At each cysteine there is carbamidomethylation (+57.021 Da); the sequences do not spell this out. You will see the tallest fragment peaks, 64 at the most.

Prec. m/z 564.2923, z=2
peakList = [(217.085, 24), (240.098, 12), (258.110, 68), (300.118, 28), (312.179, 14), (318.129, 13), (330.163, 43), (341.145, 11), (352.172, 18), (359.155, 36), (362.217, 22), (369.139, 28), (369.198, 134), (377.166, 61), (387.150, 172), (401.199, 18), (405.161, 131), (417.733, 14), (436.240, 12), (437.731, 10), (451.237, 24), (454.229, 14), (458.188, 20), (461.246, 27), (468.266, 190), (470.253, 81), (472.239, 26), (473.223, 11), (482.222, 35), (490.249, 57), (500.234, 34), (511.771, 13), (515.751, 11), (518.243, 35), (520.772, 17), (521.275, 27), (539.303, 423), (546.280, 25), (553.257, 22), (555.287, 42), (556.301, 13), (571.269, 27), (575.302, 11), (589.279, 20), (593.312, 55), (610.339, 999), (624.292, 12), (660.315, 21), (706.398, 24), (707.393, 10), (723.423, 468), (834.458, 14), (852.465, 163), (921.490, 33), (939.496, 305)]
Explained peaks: 312.18 = y2+ +HR, 369.20 = y3+ +G, 468.27 = y4+ +V, 539.30 = y5+ +A, 610.34 = y6+ +A, 723.42 = y7+ +I, 362.22 = y7++, 852.47 = y8+ +E, 939.50 = y9+ +S, 470.25 = y9++, 520.77 = y10++ +T, 405.16 = b4+, 518.24 = b5+ +I, 589.28 = b6+ +A, 660.32 = b7+ +A, 352.17 = y3-NH3+, 451.24 = y4-NH3+, 593.31 = y6-NH3+, 706.40 = y7-NH3+, 834.46 = y8-H2O+, 417.73 = y8-H2O++, 921.49 = y9-H2O+, 461.25 = y9-H2O++, 511.77 = y10-H2O++, 258.11 = b3-H2O+, 387.15 = b4-H2O+, 500.23 = b5-H2O+, 571.27 = b6-H2O+, 377.17 = a4+, 490.25 = a5+, 555.29 = prec-H2O++, 300.12 = int. TSE-H2O, 318.13 = int. TSE, 330.16 = int. SEI, 401.20 = int. SEIA
Putative IDs:
1. STSEIAAVGHR (firm)
Molecular formula: C46H78N16O17
Explained intensity: 91%
Observed mass: 1126.570 Da

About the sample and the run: Sample organism: Flavobacterium sp. F52. Sample conditions: material: whole cells; medium: minimal A medium with glucose. The protein sample was treated with trypsin for digestion. Run on Orbitrap Fusion.